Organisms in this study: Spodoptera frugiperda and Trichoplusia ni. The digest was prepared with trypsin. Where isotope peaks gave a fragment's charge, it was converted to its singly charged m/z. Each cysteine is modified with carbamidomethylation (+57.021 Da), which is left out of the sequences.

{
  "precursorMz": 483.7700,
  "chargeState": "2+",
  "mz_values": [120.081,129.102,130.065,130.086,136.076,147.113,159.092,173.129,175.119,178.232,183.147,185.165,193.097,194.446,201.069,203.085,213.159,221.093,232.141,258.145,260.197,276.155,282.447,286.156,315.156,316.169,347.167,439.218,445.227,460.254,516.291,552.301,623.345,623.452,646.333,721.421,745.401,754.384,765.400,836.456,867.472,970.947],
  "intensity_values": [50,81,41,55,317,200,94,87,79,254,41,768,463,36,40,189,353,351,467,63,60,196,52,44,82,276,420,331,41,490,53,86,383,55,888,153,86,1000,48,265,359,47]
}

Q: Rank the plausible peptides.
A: VLMALYEK (99%)

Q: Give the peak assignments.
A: 147.113 [y1] | 276.155 [y2] | 439.218 [y3] | 552.301 [y4] | 623.345 [y5] | 754.384 [y6] | 867.472 [y7] | 213.159 [b2] | 129.102 [y1-18] | 130.086 [y1-17] | 258.145 [y2-18] | 185.165 [a2] | 203.085 [int(MA)] | 316.169 [int(LMA)] | 136.076 [imm(Y)]

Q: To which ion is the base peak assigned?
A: m/z 754.384 = y6; the last 6 residues (MALYEK), charge 1+.

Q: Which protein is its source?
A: Ganglioside-induced differentiation-associated protein 1 (LOC113495756, A0A7E5VQA3, Trichoplusia ni), residues 43 to 50.